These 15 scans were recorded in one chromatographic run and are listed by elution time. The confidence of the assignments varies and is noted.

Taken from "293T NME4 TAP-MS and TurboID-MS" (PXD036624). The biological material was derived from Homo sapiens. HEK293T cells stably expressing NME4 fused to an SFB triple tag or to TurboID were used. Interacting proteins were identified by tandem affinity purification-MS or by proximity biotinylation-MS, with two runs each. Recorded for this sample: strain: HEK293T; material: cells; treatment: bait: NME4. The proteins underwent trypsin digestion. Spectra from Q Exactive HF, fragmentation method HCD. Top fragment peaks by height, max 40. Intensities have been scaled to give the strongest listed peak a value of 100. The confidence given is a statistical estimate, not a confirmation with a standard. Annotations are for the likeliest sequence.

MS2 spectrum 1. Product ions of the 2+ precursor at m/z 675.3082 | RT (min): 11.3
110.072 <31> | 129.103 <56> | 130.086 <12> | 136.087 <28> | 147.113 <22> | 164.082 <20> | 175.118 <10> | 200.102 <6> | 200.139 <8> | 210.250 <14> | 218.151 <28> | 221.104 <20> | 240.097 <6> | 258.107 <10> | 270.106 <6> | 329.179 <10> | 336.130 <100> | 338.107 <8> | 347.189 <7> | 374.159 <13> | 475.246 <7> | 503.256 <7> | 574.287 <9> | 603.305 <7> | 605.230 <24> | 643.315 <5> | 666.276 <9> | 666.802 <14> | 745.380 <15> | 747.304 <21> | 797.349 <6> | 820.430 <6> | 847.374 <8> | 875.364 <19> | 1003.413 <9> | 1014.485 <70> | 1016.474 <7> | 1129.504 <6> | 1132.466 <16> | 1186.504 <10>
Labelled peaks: 147.113 -> y1+, 218.151 -> y2+, 347.189 -> y3+, 475.246 -> y4+, 603.305 -> y5+, 745.380 -> y7+, 1014.485 -> y10+, 1129.504 -> y11+, 164.082 -> b1+, 221.104 -> b2+, 336.130 -> b3+, 605.230 -> b6+, 747.304 -> b8+, 374.159 -> b8++, 875.364 -> b9+, 1003.413 -> b10+, 1132.466 -> b11+, 129.103 -> y1-H2O+, 130.086 -> y1-NH3+, 200.139 -> y2-H2O+, 329.179 -> y3-H2O+, 136.087 -> a1+, 847.374 -> a9+, 666.802 -> precursor-NH3++, 200.102 -> internal AQ, 240.097 -> internal QE-H2O, 258.107 -> internal QE, 270.106 -> internal GDP, 110.072 -> imm. H
Plausible peptides:
- [+26.0157]-HGDPGDAAQQEAK [90%]

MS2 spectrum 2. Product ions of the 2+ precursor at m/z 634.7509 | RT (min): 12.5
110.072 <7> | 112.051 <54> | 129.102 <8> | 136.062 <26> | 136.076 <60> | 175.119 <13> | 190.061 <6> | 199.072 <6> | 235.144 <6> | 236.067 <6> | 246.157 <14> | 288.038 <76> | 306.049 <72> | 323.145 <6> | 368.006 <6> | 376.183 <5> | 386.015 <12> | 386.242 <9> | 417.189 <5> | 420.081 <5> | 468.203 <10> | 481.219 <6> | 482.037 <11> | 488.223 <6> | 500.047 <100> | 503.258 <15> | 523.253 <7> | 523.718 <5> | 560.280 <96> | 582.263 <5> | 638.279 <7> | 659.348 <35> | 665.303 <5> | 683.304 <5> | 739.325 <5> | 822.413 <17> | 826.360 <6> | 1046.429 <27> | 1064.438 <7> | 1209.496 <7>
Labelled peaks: 376.183 -> y3+, 523.253 -> y4+, 638.279 -> y5+, 739.325 -> y6+, 826.360 -> y7+, 129.102 -> y1-H2O+, 199.072 -> b2-H2O+
Plausible peptides:
- ESED[-18.0106]STDFNDK [20%]
- ES[-18.0106]EDSTDFNDK [10%]
- ESE[-18.0106]DSTDFNDK [5%]
- E[-18.0106]SEDSTDFNDK [5%]

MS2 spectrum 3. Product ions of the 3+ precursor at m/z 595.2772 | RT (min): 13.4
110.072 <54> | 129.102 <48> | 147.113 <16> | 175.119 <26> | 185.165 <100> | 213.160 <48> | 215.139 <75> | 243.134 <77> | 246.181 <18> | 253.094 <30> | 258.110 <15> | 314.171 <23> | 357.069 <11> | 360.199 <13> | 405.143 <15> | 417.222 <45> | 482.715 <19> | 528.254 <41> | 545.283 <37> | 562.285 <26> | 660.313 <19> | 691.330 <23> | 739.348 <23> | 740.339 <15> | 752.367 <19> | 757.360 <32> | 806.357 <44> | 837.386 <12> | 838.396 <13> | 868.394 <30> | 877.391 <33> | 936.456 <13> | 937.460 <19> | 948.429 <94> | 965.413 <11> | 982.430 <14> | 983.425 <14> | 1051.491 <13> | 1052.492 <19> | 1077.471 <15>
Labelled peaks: 175.119 -> y1+, 360.199 -> y3+, 417.222 -> y4+, 545.283 -> y5+, 660.313 -> y6+, 757.360 -> y7+, 868.394 -> y8+, 982.430 -> y9+, 213.160 -> b2+, 528.254 -> y5-NH3+, 739.348 -> y7-H2O+, 740.339 -> y7-NH3+, 965.413 -> y9-NH3+, 482.715 -> y9-H2O++, 185.165 -> a2+, 258.110 -> internal AGE, 405.143 -> internal AGEM[+15.9949], 983.425 -> y9+ 13C
Plausible peptides:
- LVAGEM[+15.9949]GQNE[-18.0106]PDQGGQR [80%]
- LVAGEM[+15.9949]GQNEPD[-18.0106]QGGQR [5%]

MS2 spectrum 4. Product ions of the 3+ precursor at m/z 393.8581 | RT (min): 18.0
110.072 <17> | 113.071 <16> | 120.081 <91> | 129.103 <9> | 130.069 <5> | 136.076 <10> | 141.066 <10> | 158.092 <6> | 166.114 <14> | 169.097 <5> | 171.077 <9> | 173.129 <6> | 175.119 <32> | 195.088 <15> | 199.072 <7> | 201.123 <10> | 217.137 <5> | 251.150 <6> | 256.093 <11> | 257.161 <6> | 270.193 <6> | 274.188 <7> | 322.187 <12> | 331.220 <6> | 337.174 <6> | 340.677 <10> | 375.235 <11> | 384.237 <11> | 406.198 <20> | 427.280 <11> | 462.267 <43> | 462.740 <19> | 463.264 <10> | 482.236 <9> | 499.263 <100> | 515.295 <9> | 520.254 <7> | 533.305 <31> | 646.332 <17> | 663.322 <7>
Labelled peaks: 175.119 -> y1+, 331.220 -> y2+, 166.114 -> y2++, 340.677 -> y5++, 406.198 -> y6++, 462.740 -> y7++, 520.254 -> y8++, 141.066 -> b2+, 256.093 -> b3+, 158.092 -> y1-NH3+, 663.322 -> y5-NH3+, 113.071 -> a2+, 136.076 -> imm. Y
Plausible peptides:
- [+26.0157]-GGDLMAYDRR [80%]

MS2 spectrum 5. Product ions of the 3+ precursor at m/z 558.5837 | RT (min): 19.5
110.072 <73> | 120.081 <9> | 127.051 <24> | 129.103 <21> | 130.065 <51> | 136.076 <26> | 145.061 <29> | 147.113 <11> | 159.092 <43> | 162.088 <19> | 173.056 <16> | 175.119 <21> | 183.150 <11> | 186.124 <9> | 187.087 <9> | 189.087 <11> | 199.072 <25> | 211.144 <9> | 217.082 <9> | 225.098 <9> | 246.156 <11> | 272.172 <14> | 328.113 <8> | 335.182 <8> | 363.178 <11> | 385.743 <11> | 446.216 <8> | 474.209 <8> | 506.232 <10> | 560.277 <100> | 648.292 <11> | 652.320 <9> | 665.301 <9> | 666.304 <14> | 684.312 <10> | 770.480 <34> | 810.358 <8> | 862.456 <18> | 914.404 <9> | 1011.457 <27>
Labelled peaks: 1011.457 -> y10+, 506.232 -> y10++, 173.056 -> b2+, 914.404 -> b10+, 145.061 -> a2+, 363.178 -> internal GPAH, 110.072 -> imm. H
Plausible peptides:
- GDQGPAHPPGADMSHSL [60%]

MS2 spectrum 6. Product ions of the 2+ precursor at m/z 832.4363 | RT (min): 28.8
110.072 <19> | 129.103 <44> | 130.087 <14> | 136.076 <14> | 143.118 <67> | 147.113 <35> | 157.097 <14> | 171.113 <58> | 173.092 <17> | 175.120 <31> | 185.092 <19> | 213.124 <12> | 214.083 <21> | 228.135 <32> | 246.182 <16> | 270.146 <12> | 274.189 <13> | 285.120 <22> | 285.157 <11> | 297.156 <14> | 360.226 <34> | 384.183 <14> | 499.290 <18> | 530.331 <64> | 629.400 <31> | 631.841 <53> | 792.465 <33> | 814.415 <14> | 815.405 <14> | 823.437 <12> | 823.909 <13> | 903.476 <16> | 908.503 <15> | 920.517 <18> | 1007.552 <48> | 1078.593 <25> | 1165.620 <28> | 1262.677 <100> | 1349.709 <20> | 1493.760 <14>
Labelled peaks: -
Plausible peptides: no peptide assigned

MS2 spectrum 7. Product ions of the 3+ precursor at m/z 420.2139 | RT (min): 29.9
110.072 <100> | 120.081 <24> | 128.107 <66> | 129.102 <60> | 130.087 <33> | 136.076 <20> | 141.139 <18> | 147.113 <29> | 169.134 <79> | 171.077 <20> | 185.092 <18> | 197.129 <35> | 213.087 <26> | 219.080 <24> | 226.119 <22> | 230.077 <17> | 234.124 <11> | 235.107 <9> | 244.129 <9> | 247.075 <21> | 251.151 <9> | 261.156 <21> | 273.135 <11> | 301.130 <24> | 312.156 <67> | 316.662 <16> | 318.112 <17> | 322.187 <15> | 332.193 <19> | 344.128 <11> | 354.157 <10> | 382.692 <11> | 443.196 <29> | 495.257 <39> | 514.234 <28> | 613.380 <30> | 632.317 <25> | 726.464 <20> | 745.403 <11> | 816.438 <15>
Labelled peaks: 147.113 -> y1+, 261.156 -> y2+, 332.193 -> y3+, 495.257 -> y4+, 632.317 -> y5+, 316.662 -> y5++, 745.403 -> y6+, 816.438 -> y7+, 197.129 -> b2+, 312.156 -> b3+, 443.196 -> b4+, 514.234 -> b5+, 382.692 -> b7++, 129.102 -> y1-H2O+, 130.087 -> y1-NH3+, 244.129 -> y2-NH3+, 169.134 -> a2+, 219.080 -> internal DM-CO, 235.107 -> internal YA, 247.075 -> internal DM, 251.151 -> internal LH, 273.135 -> internal HY-CO, 301.130 -> internal HY, 318.112 -> internal ADM, 322.187 -> internal ALH, 110.072 -> imm. H, 136.076 -> imm. Y
Plausible peptides:
- [+26.0157]-VADMALHYANK [90%]

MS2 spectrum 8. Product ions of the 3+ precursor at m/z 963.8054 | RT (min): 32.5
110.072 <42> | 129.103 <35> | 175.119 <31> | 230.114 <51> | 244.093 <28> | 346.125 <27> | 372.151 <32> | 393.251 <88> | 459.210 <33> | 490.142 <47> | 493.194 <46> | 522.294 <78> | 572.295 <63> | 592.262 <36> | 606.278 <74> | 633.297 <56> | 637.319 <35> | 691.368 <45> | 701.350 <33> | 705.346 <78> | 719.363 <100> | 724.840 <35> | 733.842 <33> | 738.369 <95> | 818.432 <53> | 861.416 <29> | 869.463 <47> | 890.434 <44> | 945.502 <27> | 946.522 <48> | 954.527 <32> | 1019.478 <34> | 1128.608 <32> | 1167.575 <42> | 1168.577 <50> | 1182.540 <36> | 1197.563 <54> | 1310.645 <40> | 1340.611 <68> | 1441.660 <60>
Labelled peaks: 1197.563 -> y12+, 1310.645 -> y13+, 230.114 -> b2+, 733.842 -> b13++, 129.103 -> y1-H2O+, 724.840 -> b13-H2O++, 110.072 -> imm. H
Plausible peptides:
- TQTAEDKEEPLHSIISSTESVQGSTSK [60%]

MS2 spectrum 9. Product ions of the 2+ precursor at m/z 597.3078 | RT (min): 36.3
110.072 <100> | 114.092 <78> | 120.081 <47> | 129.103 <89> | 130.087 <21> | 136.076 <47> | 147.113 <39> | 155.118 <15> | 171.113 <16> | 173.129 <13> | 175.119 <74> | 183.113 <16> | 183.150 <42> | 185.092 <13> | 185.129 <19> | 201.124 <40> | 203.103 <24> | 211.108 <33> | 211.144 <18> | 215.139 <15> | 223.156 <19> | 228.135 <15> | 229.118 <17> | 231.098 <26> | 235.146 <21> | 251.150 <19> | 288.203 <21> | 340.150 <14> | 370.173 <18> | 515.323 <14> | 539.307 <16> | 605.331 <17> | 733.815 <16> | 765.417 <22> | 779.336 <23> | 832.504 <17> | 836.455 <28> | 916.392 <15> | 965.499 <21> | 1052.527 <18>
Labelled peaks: 147.113 -> y1+, 765.417 -> y6+, 836.455 -> y7+, 965.499 -> y8+, 1052.527 -> y9+, 229.118 -> b2+, 129.103 -> y1-H2O+, 130.087 -> y1-NH3+, 211.108 -> b2-H2O+, 340.150 -> b3-H2O+, 114.092 -> a1+, 201.124 -> a2+, 136.076 -> imm. Y
Plausible peptides:
- [+42.0106]-VSEAYENLVK [80%]

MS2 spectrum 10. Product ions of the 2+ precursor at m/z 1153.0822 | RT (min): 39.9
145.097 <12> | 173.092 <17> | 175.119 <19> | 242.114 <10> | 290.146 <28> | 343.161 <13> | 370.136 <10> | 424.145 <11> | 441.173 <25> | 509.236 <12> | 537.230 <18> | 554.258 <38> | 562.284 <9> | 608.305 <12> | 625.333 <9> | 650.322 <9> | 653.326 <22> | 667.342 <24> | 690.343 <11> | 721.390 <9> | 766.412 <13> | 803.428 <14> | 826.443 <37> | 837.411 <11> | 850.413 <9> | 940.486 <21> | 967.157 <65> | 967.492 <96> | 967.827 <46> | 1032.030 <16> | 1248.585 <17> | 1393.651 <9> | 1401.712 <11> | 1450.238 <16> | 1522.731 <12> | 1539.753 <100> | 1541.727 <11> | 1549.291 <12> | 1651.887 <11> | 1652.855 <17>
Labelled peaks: 562.284 -> y5+, 690.343 -> y6+, 803.428 -> y7+, 940.486 -> y8+, 1539.753 -> y13+, 653.326 -> b7+, 766.412 -> b8+, 1522.731 -> y13-NH3+, 625.333 -> a7+, 370.136 -> internal SD[-18.0106]GQ
Plausible peptides:
- LVSD[-18.0106]GQALPEMEIHLQTNAEK [25%]
- LVS[-18.0106]DGQALPEMEIHLQTNAEK [10%]

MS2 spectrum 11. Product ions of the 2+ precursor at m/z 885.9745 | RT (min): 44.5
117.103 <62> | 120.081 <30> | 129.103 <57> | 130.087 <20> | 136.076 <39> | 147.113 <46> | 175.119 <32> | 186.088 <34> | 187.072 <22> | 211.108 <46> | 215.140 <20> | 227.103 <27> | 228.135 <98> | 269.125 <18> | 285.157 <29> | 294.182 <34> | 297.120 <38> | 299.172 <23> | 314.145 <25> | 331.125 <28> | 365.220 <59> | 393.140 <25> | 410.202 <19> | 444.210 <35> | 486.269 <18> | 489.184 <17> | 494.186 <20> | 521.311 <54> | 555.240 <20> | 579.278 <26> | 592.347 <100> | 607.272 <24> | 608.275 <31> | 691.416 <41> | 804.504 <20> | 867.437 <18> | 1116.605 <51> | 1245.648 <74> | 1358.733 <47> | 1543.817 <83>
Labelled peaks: 147.113 -> y1+, 294.182 -> y2+, 365.220 -> y3+, 521.311 -> y5+, 592.347 -> y6+, 691.416 -> y7+, 804.504 -> y8+, 1116.605 -> y11+, 1245.648 -> y12+, 1358.733 -> y13+, 1543.817 -> y16+, 228.135 -> b2+, 285.157 -> b3+, 129.103 -> y1-H2O+, 130.087 -> y1-NH3+, 211.108 -> b2-NH3+, 186.088 -> internal QG, 299.172 -> internal GGAL, 314.145 -> internal QGGA, 120.081 -> imm. F
Plausible peptides:
- VQGGALED[-18.0106]SQLVAGVAFK [60%]
- VQGGALEDS[-18.0106]QLVAGVAFK [30%]

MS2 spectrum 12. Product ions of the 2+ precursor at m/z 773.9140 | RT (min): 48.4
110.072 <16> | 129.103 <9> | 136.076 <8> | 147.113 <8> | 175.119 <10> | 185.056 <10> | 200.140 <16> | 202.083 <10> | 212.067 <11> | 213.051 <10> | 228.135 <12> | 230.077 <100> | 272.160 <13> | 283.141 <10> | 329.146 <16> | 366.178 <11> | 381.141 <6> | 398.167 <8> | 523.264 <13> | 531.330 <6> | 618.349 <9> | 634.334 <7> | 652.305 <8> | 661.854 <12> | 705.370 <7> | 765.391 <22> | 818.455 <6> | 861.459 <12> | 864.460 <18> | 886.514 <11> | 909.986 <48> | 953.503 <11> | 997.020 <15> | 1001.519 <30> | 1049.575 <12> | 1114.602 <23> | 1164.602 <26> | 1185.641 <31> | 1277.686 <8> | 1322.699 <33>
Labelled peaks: 147.113 -> y1+, 618.349 -> y6+, 228.135 -> b2+, 129.103 -> y1-H2O+, 200.140 -> a2+, 765.391 -> precursor-NH3++
Plausible peptides:
- NLIESMQIN[+0.9840]GSVLK [40%]

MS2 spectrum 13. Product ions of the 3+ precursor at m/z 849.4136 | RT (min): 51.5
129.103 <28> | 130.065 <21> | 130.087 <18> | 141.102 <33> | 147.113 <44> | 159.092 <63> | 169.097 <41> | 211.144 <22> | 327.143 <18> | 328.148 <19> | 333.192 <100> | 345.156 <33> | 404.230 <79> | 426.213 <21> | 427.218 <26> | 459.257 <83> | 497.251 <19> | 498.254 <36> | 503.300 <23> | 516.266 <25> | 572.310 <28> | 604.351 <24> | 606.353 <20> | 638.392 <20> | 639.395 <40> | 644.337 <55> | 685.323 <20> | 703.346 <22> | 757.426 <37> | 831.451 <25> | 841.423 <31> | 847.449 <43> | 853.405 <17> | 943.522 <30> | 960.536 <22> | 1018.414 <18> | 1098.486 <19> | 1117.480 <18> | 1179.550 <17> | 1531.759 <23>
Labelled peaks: 147.113 -> y1+, 459.257 -> y4+, 644.337 -> y6+, 757.426 -> y7+, 943.522 -> y9+, 1018.414 -> b10+, 1117.480 -> b11+, 129.103 -> y1-H2O+, 130.087 -> y1-NH3+
Plausible peptides:
- AEAMQEASEAVPSGMLSVLGQPQSK selected as M+1 [90%]

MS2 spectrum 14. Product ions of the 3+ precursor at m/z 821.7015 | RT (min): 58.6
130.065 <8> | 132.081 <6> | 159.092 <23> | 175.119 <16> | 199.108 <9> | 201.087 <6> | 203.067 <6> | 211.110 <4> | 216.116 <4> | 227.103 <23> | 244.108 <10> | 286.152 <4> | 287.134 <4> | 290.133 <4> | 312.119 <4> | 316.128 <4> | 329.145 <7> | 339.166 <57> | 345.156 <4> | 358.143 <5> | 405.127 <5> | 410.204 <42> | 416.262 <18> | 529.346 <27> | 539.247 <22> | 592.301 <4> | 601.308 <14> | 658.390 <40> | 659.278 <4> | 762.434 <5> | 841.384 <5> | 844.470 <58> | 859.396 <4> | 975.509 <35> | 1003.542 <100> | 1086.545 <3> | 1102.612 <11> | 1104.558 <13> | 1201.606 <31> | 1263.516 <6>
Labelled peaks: -
Plausible peptides: unidentified

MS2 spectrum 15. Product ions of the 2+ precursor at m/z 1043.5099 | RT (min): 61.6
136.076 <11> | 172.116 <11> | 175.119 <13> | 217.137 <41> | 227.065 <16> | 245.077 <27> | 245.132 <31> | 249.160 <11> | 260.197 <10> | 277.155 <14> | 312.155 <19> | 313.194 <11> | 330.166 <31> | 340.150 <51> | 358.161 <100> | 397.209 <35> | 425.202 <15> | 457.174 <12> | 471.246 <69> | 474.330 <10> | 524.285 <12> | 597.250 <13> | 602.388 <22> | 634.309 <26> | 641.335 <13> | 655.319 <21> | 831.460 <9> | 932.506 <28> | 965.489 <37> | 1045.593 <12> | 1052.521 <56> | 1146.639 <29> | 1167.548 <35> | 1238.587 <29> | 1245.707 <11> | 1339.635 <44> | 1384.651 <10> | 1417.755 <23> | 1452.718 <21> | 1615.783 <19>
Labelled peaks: 175.119 -> y1+, 524.285 -> y4+, 655.319 -> y5+, 965.489 -> y8+, 1052.521 -> y9+, 1167.548 -> y10+, 1238.587 -> y11+, 1339.635 -> y12+, 1452.718 -> y13+, 1615.783 -> y14+, 245.077 -> b2+, 358.161 -> b3+, 471.246 -> b4+, 634.309 -> b5+, 227.065 -> b2-H2O+, 340.150 -> b3-H2O+, 330.166 -> a3+, 249.160 -> internal IY-CO, 277.155 -> internal IY, 136.076 -> imm. Y
Plausible peptides:
- [+42.0106]-DSIIYLTADSPNVMTTFR [85%]